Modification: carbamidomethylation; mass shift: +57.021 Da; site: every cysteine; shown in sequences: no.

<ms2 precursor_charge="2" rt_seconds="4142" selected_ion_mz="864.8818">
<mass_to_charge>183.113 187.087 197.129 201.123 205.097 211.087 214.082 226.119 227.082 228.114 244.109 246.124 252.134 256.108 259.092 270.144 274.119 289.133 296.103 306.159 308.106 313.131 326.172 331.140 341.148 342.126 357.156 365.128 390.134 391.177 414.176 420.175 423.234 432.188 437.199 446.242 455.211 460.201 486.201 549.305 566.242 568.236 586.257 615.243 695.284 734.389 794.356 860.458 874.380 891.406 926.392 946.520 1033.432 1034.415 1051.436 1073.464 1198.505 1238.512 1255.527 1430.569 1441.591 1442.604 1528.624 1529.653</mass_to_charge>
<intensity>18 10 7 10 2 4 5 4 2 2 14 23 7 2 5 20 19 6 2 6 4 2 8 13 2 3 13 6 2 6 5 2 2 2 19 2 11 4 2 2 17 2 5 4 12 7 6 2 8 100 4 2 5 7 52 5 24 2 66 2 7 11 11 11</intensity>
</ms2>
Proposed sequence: VTSWGFCPVEEMMR
Conf.: near certain
Alternatives: none in contention
Formula: C75H113N19O22S3
Monoisotopic mass: 1727.7470 Da
Precursor mass error: +1.2 ppm
Matched intensity: 82%
Bond coverage: 10 of 13
Source protein: NPHP4 Ig-like domain-containing protein (LMXM_25_2000, E9AXT2)
Location: 128-141
Taxon: Leishmania mexicana
Measured neutral mass: 1727.749 Da
Residues whose order the peaks leave open: V1-T2, S3-W4, M13-R14
Fragment matches:
b2-H2O 183.113
int. PV 197.129
b2 201.123
int. GF 205.097
int. WG 244.109
int. SW-CO 246.124
int. SW-H2O 256.108
int. EE 259.092
b3-H2O 270.144
int. SW 274.119
y2-NH3 289.133
y2 306.159
int. FC 308.106
int. SWG-H2O 313.131
int. PVE 326.172
int. SWG 331.140
int. CPV 357.156
int. GFC 365.128
int. EEM 390.134
int. WGF 391.177
y3-NH3 420.175
int. TSWG 432.188
y3 437.199
int. PVEE 455.211
int. CPVE 486.201
y4 566.242
int. PVEEM 586.257
y5 695.284
y6 794.356
y7-NH3 874.380
y7 891.406
y8-H2O 1033.432
y8-NH3 1034.415
y8 1051.436
y9 1198.505
y10 1255.527
y12 1528.624

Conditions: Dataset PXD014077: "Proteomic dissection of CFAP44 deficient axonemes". The sample analysed here came from Leishmania mexicana MHOM/GT/2001/U1103. Conditions of this sample: strain: MHOM/GT/2001/U1103 Cas9 T7; material: flagellar skeletons (axonemes) of promastigotes; genotype: parental (Cas9 T7); extract: detergent- and salt-insoluble flagellar skeleton fraction. The proteins had been digested by trypsin. Fragmentation was carried out by HCD, with Q Exactive as the instrument.